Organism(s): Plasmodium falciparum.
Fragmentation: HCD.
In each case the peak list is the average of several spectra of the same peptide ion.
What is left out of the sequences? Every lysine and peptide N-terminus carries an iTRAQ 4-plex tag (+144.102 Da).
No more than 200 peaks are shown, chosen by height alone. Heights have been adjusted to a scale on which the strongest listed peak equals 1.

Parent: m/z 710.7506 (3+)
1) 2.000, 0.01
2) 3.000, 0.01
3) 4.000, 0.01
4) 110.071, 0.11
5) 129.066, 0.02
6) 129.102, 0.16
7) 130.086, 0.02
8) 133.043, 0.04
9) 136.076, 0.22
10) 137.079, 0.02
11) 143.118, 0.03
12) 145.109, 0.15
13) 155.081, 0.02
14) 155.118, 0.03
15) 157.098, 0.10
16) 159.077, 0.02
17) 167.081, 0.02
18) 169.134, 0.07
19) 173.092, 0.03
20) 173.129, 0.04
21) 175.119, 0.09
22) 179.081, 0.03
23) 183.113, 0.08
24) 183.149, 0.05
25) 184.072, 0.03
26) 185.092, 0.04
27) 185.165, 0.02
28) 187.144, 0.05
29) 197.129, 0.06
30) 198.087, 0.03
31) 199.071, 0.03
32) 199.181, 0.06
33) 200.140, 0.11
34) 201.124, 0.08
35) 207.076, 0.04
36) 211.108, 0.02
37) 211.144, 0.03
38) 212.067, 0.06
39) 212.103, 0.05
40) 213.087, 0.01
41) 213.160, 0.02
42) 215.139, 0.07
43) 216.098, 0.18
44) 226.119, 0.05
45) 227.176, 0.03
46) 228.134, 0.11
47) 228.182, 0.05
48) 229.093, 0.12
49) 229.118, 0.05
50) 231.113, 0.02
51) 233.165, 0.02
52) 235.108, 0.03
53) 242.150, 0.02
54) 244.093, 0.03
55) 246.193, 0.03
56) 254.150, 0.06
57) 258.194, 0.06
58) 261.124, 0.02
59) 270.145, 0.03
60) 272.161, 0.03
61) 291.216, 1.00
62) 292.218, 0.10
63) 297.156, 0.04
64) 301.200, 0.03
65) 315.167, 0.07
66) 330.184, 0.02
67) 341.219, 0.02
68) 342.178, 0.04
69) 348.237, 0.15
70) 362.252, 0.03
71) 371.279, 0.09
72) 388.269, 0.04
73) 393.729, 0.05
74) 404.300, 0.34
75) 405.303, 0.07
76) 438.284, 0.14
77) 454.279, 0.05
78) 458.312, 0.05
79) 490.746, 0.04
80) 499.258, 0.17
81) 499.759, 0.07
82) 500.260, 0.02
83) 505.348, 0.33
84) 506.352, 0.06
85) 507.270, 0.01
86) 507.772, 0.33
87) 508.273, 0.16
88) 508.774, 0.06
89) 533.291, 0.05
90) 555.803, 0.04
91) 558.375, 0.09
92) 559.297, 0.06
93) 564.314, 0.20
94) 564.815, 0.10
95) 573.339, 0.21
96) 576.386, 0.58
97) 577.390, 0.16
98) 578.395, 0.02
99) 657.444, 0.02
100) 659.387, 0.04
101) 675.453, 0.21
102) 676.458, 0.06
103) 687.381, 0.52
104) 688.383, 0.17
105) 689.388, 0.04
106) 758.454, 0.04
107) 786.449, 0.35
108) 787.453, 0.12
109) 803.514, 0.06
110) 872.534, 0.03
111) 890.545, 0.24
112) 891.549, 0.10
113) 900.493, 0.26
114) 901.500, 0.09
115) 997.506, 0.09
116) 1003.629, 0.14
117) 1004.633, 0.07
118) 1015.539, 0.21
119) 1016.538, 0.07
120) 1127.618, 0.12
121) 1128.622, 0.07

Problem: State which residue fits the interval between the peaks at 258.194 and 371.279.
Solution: Measured gap 113.085 versus residue mass 113.084: a match to leucine or isoleucine (L/I).

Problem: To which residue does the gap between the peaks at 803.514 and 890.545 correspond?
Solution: The step is 87.031; serine (S) has residue mass 87.032 and matches it.

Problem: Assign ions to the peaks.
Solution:
291.216 y1 +K
404.300 y2 +L
505.348 y3 +T
576.386 y4 +A
675.453 y5 +V
803.514 y6 +Q
890.545 y7 +S
1003.629 y8 +L
258.194 b1 +L
371.279 b2 +L
458.312 b3 +S
573.339 b4 +D
687.381 b5 +N
786.449 b6 +V
900.493 b7 +N
1127.618 b9 +NI
558.375 y4-H2O
657.444 y5-H2O
872.534 y7-H2O
997.506 b8-NH3
659.387 a5
758.454 a6
155.081 int. AT-H2O
173.092 int. AT
173.129 int. LS-CO
183.113 int. LS-H2O
187.144 int. TL-CO
197.129 int. TL-H2O
198.087 int. SQ-H2O
199.181 int. IL-CO
200.140 int. NI-CO
201.124 int. LS
215.139 int. TL
216.098 int. SQ
227.176 int. IL
228.134 int. NI
229.093 int. NN
254.150 int. VAT-H2O
272.161 int. VAT
297.156 int. SQV-H2O
315.167 int. SQV
341.219 int. NIL
342.178 int. NNI
145.109 intact tag
292.218 y1 isotope
405.303 y2 isotope
506.352 y3 isotope
577.390 y4 isotope
578.395 y4 2nd isotope
676.458 y5 isotope
688.383 b5 isotope
689.388 b5 2nd isotope
787.453 b6 isotope
891.549 y7 isotope
901.500 b7 isotope
1004.633 y8 isotope
1128.622 b9 isotope

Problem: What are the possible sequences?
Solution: LLSDNVNNILSQVATLK
Confidence: almost certain
Other candidates: none

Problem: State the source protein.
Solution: Probable DNA-directed RNA polymerase II subunit RPB11 (PF13_0023, Q8IER7), residues 90 to 106.

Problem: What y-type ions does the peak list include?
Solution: y1, y2, y3, y4, y5, y6, y7 and y8.